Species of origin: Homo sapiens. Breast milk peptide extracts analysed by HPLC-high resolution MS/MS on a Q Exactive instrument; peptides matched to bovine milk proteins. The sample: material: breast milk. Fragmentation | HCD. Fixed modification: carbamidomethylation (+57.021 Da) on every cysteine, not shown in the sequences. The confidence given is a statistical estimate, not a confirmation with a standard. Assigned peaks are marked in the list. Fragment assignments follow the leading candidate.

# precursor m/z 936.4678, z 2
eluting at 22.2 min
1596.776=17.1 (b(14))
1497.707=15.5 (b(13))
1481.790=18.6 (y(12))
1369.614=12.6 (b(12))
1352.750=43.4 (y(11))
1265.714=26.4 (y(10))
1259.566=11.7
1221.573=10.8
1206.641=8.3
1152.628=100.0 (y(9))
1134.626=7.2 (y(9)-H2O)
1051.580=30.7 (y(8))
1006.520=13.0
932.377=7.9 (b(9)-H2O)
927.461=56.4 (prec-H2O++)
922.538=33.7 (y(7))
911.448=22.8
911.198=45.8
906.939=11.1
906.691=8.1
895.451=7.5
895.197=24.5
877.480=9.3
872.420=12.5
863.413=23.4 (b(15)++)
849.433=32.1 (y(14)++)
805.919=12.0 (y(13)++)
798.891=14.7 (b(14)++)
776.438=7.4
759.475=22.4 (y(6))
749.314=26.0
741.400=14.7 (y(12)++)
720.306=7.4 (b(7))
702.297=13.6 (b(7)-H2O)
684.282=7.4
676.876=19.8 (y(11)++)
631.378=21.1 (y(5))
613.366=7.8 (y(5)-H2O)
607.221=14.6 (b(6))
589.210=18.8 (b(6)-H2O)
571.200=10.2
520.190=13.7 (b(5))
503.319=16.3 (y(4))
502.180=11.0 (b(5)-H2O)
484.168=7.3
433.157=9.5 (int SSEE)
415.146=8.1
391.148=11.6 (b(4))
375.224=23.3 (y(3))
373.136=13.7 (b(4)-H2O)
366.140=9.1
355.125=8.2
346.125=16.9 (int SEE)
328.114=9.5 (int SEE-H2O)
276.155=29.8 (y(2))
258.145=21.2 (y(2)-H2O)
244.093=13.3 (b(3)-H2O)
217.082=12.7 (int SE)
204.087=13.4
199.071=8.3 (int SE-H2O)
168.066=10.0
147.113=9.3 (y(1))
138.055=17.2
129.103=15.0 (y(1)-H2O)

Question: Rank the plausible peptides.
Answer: SSSEESITEYKQKVEK, 99%